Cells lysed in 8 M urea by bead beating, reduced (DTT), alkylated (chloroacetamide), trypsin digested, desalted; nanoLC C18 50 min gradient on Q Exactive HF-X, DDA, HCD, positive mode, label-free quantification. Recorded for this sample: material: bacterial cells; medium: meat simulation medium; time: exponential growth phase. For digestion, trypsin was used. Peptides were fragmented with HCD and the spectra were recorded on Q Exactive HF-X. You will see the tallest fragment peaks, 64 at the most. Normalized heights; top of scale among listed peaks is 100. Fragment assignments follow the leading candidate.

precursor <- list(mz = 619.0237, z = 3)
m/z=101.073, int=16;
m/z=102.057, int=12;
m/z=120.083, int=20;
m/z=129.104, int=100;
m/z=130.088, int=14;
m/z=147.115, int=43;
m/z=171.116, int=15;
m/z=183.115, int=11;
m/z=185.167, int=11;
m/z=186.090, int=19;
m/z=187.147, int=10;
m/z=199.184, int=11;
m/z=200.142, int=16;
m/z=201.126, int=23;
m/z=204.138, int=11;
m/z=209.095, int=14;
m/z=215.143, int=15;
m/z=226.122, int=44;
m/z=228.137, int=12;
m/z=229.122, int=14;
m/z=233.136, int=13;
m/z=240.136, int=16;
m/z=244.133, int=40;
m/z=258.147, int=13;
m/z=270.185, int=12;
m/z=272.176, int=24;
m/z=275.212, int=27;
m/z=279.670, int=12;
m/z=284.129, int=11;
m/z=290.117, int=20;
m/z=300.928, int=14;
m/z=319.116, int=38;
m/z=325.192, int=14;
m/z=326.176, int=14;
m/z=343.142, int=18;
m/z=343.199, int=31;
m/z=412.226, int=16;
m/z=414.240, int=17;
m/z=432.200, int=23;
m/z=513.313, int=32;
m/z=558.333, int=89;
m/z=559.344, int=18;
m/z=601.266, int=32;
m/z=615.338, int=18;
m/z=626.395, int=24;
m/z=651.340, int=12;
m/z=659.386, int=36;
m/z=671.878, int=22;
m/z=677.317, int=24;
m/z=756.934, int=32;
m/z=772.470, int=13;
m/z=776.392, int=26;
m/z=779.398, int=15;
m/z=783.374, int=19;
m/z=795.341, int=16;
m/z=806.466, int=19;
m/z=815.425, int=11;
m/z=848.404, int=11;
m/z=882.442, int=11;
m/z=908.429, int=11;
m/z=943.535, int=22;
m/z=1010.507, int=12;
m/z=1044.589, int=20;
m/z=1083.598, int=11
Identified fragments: y1 = 147.115; y2 = 275.212; y5 = 558.333; y5²⁺ = 279.670; y6 = 659.386; y7 = 772.470; y9 = 943.535; y10 = 1044.589; y12²⁺ = 615.338; y13²⁺ = 671.878; y15²⁺ = 756.934; y16²⁺ = 806.466; b2 = 244.133; b3 = 343.199; b4 = 414.240; b5 = 513.313; b6 = 626.395; b11 = 1083.598; y1-H2O = 129.104; y1-NH3 = 130.088; b2-H2O = 226.122; b3-H2O = 325.192; b3-NH3 = 326.176; int(VA) = 171.116; int(GQ) = 186.090; int(LT-CO) = 187.147; int(NL-CO) = 200.142; int(LT) = 215.143; int(NL) = 228.137; int(VAV) = 270.185; int(PAD) = 284.129; int(PADK) = 412.226; immonium Q = 101.073
Top hit: DKVAVIGQTGNLTPADKK
Reliability: 99%
Alternatives: none
Modifications: none; Monoisotopic mass: 1854.0211 Da; Intensity explained: 62%; Cleavages seen: 12 of 17; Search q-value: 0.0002; Order not fixed by the main ion series: D1-K2, G7-Q8, G10-N11, P14-D16